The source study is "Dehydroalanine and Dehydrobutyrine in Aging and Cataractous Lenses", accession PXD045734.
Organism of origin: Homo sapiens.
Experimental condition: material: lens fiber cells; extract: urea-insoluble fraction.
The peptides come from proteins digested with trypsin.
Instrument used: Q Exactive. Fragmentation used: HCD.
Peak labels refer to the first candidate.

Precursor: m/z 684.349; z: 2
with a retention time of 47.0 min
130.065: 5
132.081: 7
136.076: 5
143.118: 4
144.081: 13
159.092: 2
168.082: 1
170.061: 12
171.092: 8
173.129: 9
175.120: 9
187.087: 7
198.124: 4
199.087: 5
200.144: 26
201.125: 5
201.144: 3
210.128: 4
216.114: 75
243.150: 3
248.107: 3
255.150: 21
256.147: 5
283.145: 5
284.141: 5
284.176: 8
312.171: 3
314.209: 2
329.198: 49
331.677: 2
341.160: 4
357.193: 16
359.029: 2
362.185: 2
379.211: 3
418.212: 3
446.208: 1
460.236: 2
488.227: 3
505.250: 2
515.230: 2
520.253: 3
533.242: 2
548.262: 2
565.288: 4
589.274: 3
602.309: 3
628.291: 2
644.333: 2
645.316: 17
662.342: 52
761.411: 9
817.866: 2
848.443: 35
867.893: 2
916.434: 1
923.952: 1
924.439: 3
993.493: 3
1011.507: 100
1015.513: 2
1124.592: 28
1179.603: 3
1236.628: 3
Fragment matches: 175.120 -> y1, 379.211 -> y3, 565.288 -> y4, 662.342 -> y5, 331.677 -> y5(2+), 761.411 -> y6, 848.443 -> y7, 1011.507 -> y8, 1124.592 -> y9, 357.193 -> b2, 520.253 -> b3, 362.185 -> y3-NH3, 548.262 -> y4-NH3, 645.316 -> y5-NH3, 993.493 -> y8-H2O, 589.274 -> b4-H2O, 216.114 -> a1, 329.198 -> a2, 256.147 -> internal-PW-CO, 284.141 -> internal-PW, 341.160 -> internal-PWG, 488.227 -> internal-PWGF, 136.076 -> imm(Y), 159.092 -> imm(W)
Match: (+57.02)-WLYSVPWGFR (prob. 90%)
Modified residues: carbamidomethylation on the N-terminus | Molecular formula: C69H90N16O14 | Theoretical neutral mass: 1366.6822 Da | Explained intensity: 69% | Backbone bonds with an ion: 8 of 9 | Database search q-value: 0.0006 | Protein: Lactase-like protein (LCTL, Q6UWM7) | Position in protein: 383-392 | Protein's organism: Homo sapiens | Measured neutral mass: 1366.683 Da